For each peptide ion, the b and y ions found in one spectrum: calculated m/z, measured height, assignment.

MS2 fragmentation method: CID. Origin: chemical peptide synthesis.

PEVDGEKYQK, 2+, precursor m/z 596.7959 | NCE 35
	mz 227.103 intens 0.53 (b2)
	mz 275.171 intens 0.06 (y2)
	mz 326.171 intens 0.22 (b3)
	mz 376.701 intens 0.04 (y6^2)
	mz 434.214 intens 0.02 (y7^2)
	mz 438.235 intens 0.24 (y3)
	mz 441.198 intens 0.56 (b4)
	mz 459.714 intens 0.02 (b8^2)
	mz 483.748 intens 0.27 (y8^2)
	mz 498.219 intens 0.03 (b5)
	mz 523.743 intens 0.04 (b9^2)
	mz 548.269 intens 0.52 (y9^2)
	mz 566.330 intens 0.28 (y4)
	mz 627.262 intens 0.18 (b6)
	mz 695.372 intens 0.06 (y5)
	mz 752.394 intens 0.75 (y6)
	mz 755.357 intens 0.15 (b7)
	mz 867.421 intens 0.65 (y7)
	mz 918.420 intens 0.09 (b8)
	mz 966.489 intens 1.00 (y8)
	mz 1046.479 intens 0.38 (b9)
	mz 1095.532 intens 0.09 (y9)

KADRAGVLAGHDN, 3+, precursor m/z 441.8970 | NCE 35
	mz 248.088 intens 0.07 (y2)
	mz 257.106 intens 0.02 (y5^2)
	mz 313.648 intens 0.11 (y6^2)
	mz 315.166 intens 0.02 (b3)
	mz 349.701 intens 0.06 (b7^2)
	mz 385.147 intens 0.05 (y3)
	mz 406.243 intens 0.14 (b8^2)
	mz 470.272 intens 0.06 (b10^2)
	mz 505.262 intens 0.06 (y10^2)
	mz 513.205 intens 0.24 (y5)
	mz 538.802 intens 0.27 (b11^2)
	mz 562.776 intens 0.27 (y11^2)
	mz 596.315 intens 0.12 (b12^2)
	mz 598.294 intens 1.00 (y12^2)
	mz 599.326 intens 0.68 (b6)
	mz 626.289 intens 0.13 (y6)
	mz 698.394 intens 0.04 (b7)
	mz 811.478 intens 0.02 (b8)
	mz 939.537 intens 0.01 (b10)

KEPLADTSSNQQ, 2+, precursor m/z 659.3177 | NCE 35
	mz 258.145 intens 0.22 (b2)
	mz 275.135 intens 0.08 (y2)
	mz 355.198 intens 0.06 (b3)
	mz 389.178 intens 0.06 (y3)
	mz 468.282 intens 0.36 (b4)
	mz 476.210 intens 0.10 (y4)
	mz 522.254 intens 0.08 (b10^2)
	mz 539.319 intens 0.54 (b5)
	mz 563.242 intens 0.34 (y5)
	mz 586.283 intens 1.00 (b11^2)
	mz 664.290 intens 0.04 (y6)
	mz 755.393 intens 0.38 (b7)
	mz 779.317 intens 0.36 (y7)
	mz 842.425 intens 0.22 (b8)
	mz 850.354 intens 0.30 (y8)
	mz 929.457 intens 0.16 (b9)
	mz 963.438 intens 0.02 (y9)
	mz 1043.500 intens 0.44 (b10)
	mz 1060.491 intens 0.78 (y10)
	mz 1171.559 intens 0.74 (b11)
	mz 1189.533 intens 0.02 (y11)

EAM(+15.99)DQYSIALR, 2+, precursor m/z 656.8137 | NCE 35
	mz 288.203 intens 0.25 (y2)
	mz 348.122 intens 0.03 (b3)
	mz 359.240 intens 1.00 (y3)
	mz 463.149 intens 0.02 (b4)
	mz 472.324 intens 0.34 (y4)
	mz 556.774 intens 0.34 (y9^2)
	mz 559.356 intens 0.96 (y5)
	mz 591.208 intens 0.06 (b5)
	mz 592.292 intens 0.04 (y10^2)
	mz 722.420 intens 0.85 (y6)
	mz 754.271 intens 0.08 (b6)
	mz 841.303 intens 0.03 (b7)
	mz 850.478 intens 0.13 (y7)
	mz 954.387 intens 0.08 (b8)
	mz 965.505 intens 0.26 (y8)
	mz 1025.424 intens 0.03 (b9)
	mz 1112.541 intens 0.02 (y9)
	mz 1138.509 intens 0.06 (b10)